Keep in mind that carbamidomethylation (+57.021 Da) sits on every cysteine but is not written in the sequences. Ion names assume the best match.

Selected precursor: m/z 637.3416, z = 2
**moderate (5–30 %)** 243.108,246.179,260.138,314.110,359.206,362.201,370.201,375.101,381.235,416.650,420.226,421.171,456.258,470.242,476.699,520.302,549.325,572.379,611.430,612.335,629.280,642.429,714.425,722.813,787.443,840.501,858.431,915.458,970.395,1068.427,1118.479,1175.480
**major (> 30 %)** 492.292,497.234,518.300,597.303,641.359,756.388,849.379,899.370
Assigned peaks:
641.359  y6+
756.388  y7+
518.300  b5+
858.431  b8+
915.458  b9+
Ranking:
1. GTFLVDPQGVIQ	0.70
Precursor neutral mass: 1272.669 Da

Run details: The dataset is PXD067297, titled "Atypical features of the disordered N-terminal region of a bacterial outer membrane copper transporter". Taxon: Caulobacter vibrioides NA1000. Protease used: trypsin. Spectra were acquired on timsTOF Pro.